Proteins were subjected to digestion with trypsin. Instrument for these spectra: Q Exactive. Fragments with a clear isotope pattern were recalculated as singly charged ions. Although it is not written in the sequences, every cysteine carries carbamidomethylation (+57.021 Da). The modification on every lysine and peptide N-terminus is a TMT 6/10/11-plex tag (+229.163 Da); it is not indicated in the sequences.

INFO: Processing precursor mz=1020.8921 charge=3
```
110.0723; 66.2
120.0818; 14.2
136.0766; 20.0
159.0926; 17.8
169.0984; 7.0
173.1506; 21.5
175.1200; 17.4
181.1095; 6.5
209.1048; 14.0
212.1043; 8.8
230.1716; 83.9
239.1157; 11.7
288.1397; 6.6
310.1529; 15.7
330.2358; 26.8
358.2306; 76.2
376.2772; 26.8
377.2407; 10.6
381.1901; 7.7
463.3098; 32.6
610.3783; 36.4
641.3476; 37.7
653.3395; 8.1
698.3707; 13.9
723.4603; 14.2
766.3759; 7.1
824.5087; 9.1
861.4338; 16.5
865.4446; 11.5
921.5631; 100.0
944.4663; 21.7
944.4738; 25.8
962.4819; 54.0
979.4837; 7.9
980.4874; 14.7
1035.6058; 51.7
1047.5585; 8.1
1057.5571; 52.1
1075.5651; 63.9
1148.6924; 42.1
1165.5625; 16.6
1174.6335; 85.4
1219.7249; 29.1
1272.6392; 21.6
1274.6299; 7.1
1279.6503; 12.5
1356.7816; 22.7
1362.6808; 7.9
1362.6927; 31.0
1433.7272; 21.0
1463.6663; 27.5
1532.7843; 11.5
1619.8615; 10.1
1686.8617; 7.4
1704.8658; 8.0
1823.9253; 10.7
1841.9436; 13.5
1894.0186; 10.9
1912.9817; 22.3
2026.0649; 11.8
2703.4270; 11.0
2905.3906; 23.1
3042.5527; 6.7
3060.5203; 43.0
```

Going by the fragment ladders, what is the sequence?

The precursor sits at m/z 1020.8921 with charge 3+, so the neutral mass is 3059.654 Da.

The y ions, taken from the C-terminus, build up from water plus a proton (19.018):
y1 376.2772: +357.2594 = K(+229.16)
y2 463.3098: +87.0326 = S
y3 610.3783: +147.0685 = F
y4 723.4603: +113.0820 = L/I
y5 824.5087: +101.0484 = T
y6 921.5631: +97.0544 = P
y7 1035.6058: +114.0427 = N
y8 1148.6924: +113.0866 = L/I
y9 1219.7249: +71.0325 = A
y10 1356.7816: +137.0567 = H
y? 2703.4270: +1346.6454 = a gap, left open
Taking the last y ion from MH+ leaves 357.23 = Q with the terminal +229.16

We read the b series from the N-terminus, starting from a proton (1.007):
b1 358.2306: +357.2233 = Q with the terminal +229.16
b? 641.3476: +283.1170 = possibly P + W (order not shown)
b? 698.3707: +57.0231 = G
b? 861.4338: +163.0631 = Y
b? 962.4819: +101.0481 = T
b? 1075.5651: +113.0832 = L/I
b? 1174.6335: +99.0684 = V
b? 1362.6927: +188.0592 = possibly G + M (order not shown)
b? 1433.7272: +71.0345 = A
b? 1532.7843: +99.0571 = V
b? 1841.9436: +309.1593 = a gap, left open
b? 1912.9817: +71.0381 = A
b? 2026.0649: +113.0832 = L/I

From b 1532.7843, y 1356.7816 and the neutral mass: 172.10 = possibly A + T (order not shown)

These steps get as far as Q[gap 283.1170]GYTLV[gap 188.0592]AV[gap 172.10]HALNPTLFSK, leaving the gaps open. L stands for leucine or isoleucine, which have the same mass.

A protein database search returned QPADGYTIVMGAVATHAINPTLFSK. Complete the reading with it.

283.1170: PAD, 283.117 by calculation
188.0592: MG, 188.062 by calculation
172.10: AT, 172.085 by calculation
Total: 3059.652 Da calculated, 3059.654 Da from the precursor.

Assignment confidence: secure, 99%
Assignments: y1 = 376.2772, y2 = 463.3098, y3 = 610.3783, y4 = 723.4603, y5 = 824.5087, y6 = 921.5631, y7 = 1035.6058, y8 = 1148.6924, y9 = 1219.7249, y10 = 1356.7816, y24 = 2703.4270, b1 = 358.2306, b4 = 641.3476, b5 = 698.3707, b6 = 861.4338, b7 = 962.4819, b8 = 1075.5651, b9 = 1174.6335, b11 = 1362.6927, b12 = 1433.7272, b13 = 1532.7843, b16 = 1841.9436, b17 = 1912.9817, b18 = 2026.0649, b7-H2O = 944.4663, b8-H2O = 1057.5571, b15-H2O = 1686.8617, b16-H2O = 1823.9253, a1 = 330.2358, PA internal = 169.0984, HA-CO internal = 181.1095, HA internal = 209.1048, NP internal = 212.1043, TH internal = 239.1157, VMG internal = 288.1397, ATH internal = 310.1529, ATHA internal = 381.1901, Imm-H = 110.0723, Imm-F = 120.0818, Imm-Y = 136.0766, whole tag = 230.1716